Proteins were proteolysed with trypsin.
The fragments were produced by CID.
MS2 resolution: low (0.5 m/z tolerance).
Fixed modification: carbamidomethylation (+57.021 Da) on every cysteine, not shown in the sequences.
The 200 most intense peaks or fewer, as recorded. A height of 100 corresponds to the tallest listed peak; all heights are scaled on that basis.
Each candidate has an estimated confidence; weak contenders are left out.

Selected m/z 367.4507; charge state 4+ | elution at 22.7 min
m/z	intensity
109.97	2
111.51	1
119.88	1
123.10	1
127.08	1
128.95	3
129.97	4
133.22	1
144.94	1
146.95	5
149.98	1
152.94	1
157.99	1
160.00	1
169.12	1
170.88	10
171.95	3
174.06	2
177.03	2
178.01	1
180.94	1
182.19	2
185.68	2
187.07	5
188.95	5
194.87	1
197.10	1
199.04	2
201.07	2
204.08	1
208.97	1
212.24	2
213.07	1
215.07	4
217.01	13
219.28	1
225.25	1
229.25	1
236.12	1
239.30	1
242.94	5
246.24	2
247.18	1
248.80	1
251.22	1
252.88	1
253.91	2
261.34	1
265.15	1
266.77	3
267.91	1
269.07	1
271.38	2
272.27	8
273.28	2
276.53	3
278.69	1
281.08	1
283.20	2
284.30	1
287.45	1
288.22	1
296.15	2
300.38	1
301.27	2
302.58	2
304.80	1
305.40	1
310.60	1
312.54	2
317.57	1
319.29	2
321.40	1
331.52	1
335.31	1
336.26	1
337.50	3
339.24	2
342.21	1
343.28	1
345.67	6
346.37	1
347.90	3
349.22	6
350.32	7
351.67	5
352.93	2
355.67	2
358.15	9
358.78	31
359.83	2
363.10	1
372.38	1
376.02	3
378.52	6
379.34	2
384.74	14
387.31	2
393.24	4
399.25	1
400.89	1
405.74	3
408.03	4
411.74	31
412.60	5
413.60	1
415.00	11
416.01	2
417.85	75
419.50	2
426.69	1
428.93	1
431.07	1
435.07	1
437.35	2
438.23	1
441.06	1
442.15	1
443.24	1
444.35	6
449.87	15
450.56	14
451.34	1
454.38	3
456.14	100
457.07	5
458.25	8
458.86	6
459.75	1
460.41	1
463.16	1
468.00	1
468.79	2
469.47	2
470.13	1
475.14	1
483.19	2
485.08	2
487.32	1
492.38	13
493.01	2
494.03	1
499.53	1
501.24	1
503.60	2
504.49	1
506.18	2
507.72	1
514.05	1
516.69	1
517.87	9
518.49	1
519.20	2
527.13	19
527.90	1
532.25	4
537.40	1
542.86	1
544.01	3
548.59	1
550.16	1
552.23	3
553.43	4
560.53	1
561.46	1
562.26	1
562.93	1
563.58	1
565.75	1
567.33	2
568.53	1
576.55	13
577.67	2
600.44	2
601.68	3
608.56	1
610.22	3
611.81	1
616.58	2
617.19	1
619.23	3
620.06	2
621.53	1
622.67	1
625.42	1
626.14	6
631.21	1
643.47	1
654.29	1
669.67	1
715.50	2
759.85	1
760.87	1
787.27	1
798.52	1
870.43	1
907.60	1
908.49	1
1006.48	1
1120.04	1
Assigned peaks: 532.25 is y5, 458.25 is y8(2+), 527.13 is y9(2+), 576.55 is y10(2+), 626.14 is y11(2+), 417.85 is y11(3+), 456.14 is y12(3+), 217.01 is b2, 415.00 is b4, 552.23 is b5, 350.32 is b6(2+), 517.87 is y9-H2O(2+), 384.74 is y7(2+) or y10(3+), 416.01 is b4 M+1
Sequence: TDVVHFVHTNVAK (near certain, 99%)
Chemical formula: C66H103N19O19
Calculated mass: 1465.7678 Da
Backbone bonds with an ion: 7 of 12
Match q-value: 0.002
Neutral mass: 1465.774 Da
Order not shown by the fragments: V7-H8, T9-K13